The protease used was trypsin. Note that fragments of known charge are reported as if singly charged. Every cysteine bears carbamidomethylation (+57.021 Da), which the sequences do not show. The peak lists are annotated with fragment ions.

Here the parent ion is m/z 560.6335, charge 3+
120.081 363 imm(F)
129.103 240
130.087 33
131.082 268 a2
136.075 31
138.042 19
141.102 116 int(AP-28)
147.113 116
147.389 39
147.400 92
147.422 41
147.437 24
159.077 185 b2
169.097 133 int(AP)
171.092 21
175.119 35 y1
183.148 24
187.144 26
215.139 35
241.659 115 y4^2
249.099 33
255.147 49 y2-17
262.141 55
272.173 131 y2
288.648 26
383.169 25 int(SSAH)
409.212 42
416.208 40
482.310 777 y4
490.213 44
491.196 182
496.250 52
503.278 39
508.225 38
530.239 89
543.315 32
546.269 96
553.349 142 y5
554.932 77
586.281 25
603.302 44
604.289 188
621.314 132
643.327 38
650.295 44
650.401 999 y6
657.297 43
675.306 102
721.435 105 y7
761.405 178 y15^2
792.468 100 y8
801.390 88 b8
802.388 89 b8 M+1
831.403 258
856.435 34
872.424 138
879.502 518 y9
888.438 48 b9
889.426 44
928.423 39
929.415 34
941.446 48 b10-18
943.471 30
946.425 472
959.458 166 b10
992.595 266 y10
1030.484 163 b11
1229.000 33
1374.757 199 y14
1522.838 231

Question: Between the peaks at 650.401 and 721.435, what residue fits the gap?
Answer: The gap amounts to 71.034; the matching residue is alanine (A) at residue mass 71.037.

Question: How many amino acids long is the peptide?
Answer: It has 17 residues.

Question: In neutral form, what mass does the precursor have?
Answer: 1678.879 Da, found by subtracting 1.00728 from the m/z and multiplying the difference by 3.

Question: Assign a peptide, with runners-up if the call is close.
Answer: {"SAFSSAHLSAAPAPLPR": "firm"}

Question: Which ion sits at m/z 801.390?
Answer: Peak m/z 801.390 -> b8: the first 8 residues (SAFSSAHL), charge 1+.

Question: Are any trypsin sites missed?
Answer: None.